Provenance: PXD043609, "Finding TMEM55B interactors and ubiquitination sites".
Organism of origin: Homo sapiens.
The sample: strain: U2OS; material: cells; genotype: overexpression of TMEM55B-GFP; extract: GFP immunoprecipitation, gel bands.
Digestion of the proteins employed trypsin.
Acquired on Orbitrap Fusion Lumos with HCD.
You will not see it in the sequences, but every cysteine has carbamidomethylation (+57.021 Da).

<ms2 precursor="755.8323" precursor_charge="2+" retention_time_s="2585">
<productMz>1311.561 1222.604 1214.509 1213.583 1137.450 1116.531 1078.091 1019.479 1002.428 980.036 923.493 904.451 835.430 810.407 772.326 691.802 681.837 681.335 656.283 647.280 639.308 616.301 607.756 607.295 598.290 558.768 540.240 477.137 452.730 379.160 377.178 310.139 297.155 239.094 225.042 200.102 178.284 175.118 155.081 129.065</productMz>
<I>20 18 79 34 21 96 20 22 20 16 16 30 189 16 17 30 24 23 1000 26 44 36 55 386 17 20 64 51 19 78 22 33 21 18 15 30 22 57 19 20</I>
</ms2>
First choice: GAAPPDS[+79.9663]PVVYSDR
Confidence in the match: 99%
Modifications: phosphorylation on S7; Formula: C62H96N17O25P; Explained intensity: 86%; Bonds covered: 9 of 13; Protein's organism: Homo sapiens; Precursor neutral mass: 1509.650 Da; Residues whose order the peaks leave open: G1-A2, P5-D6, P8-V9, S12-D13
Fragment assignments:
656.283 y11++
607.295 y11-H3PO4++
835.430 y7
1116.531 y10-H3PO4
1214.509 y10
540.240 y4
175.118 y1
607.756 y10++
477.137 internal PPDS[+79.9663]
639.308 y5
1213.583 y11-H3PO4
310.139 internal PPD
904.451 y8-H3PO4
691.802 y12++
200.102 b3
647.280 y11-H2O++
1019.479 y9-H3PO4
377.178 y3
297.155 b4
1311.561 y11
1002.428 y8
558.768 y10-H3PO4++
129.065 b2
452.730 y8-H3PO4++